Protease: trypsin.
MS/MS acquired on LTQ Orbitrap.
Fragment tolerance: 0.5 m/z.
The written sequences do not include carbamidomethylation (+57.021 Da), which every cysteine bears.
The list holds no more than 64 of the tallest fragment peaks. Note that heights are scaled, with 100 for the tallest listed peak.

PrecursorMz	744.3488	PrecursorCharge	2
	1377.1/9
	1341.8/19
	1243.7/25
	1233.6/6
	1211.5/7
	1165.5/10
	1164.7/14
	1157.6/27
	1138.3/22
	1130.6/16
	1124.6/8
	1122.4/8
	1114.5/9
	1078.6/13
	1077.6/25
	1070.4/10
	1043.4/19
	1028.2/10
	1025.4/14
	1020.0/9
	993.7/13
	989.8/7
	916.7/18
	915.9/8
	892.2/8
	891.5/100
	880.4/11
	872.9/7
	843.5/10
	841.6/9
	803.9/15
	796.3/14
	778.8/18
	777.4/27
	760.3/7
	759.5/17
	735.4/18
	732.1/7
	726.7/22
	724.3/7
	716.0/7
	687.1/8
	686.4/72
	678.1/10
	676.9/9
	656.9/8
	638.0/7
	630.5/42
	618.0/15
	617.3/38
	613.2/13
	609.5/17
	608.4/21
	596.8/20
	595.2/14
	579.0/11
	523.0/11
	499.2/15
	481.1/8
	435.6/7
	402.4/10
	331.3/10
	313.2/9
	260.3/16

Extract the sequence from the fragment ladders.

For the precursor at m/z 744.3488 in charge state 2+, the neutral mass is 1486.683 Da.

The y series goes from the C-terminus, and its starting value is water plus a proton (19.018):
y2 260.3: +241.3 = maybe K/Q + L/I; order not shown
y3 331.3: +71.0 = A
y4 402.4: +71.1 = A
y6 630.5: +228.1 = maybe D + L/I, or E + V, or M + P, or N + N; order not shown
y7 777.4: +146.9 = F
y8 891.5: +114.1 = N
y9 1077.6: +186.1 = W
y10 1164.7: +87.1 = S
MH+ - last y ion: 323.0 = maybe C(+57.02) + Y, or H + W; order not shown

b series, read from the N-terminus, starting from a proton (1.007):
b? 1157.6: +1156.6 = a gap of unknown composition
b? 1341.8: +184.2 = maybe A + L/I, or P + S; order not shown
From the end of the b ladder to the whole peptide (MH+, less water): 127.9 = K/Q

From b 1341.8, y 260.3 and the neutral mass: 113.4 = L/I

These steps get as far as {323.0}SWNF{228.1}AAL(K/Q), leaving the gaps open. L is written for L/I.

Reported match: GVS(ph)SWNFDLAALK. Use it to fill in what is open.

The gap of 323.0 is GVS(ph), calculated 323.088.
The gap of 228.1 is DL, calculated 228.111.
Peptide mass: 1486.686 Da (calculated).

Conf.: 85%
Could also be: GVSS(ph)WNFDLAALK (confidence 15%)
Peak identities (best match):
* 260.3 = y2
* 313.2 = b4-H3PO4
* 331.3 = y3
* 402.4 = y4
* 499.2 = b5-H3PO4
* 617.3 = y11-H3PO4++
* 630.5 = y6
* 716.0 = y12++
* 735.4 = precursor-H2O++
* 759.5 = y7-H2O
* 777.4 = y7
* 891.5 = y8
* 1077.6 = y9
* 1078.6 = y9 13C
* 1130.6 = b11-H3PO4
* 1157.6 = b10
* 1164.7 = y10
* 1211.5 = b11-NH3
* 1233.6 = y11-H3PO4
* 1243.7 = b12-H3PO4
* 1341.8 = b12